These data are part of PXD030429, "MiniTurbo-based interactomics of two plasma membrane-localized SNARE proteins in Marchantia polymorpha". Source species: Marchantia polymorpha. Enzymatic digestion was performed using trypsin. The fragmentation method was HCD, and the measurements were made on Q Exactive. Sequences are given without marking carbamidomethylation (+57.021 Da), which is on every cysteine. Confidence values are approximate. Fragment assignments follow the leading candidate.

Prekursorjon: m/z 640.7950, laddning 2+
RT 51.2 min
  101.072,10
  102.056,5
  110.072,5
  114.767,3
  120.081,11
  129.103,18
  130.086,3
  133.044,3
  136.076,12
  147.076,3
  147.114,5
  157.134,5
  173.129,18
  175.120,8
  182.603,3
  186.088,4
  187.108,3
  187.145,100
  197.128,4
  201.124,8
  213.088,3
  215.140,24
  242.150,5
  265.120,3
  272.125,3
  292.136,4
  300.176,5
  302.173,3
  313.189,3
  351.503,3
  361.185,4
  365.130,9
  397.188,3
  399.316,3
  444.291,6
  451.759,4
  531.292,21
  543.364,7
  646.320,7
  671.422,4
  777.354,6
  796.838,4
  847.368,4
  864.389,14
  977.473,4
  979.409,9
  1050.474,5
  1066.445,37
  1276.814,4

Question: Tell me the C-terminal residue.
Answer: That is arginine (R).

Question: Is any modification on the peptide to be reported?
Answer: No, none to report.

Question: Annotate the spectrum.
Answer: {"y1": 175.120, "y3": 361.185, "y5": 531.292, "y6": 646.320, "y7": 777.354, "y8": 864.389, "y9": 979.409, "y10": 1066.445, "b2": 215.140, "b3": 302.173, "y8-NH3": 847.368, "b2-H2O": 197.128, "a2": 187.145, "int(LS-CO)": 173.129, "int(LS)": 201.124, "E immonium": 102.056}

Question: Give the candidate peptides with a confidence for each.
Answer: TLSDSMDGLGER, 99%

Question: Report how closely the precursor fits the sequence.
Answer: The error is +3.1 ppm, given a calculated m/z of 640.7930.

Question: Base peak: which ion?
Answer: Peak at m/z 187.145, assigned a2: the first 2 residues (TL), charge 1+, minus CO.

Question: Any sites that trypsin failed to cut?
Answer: The peptide contains none.

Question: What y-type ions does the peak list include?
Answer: y1, y3, y5, y6, y7, y8, y9 and y10.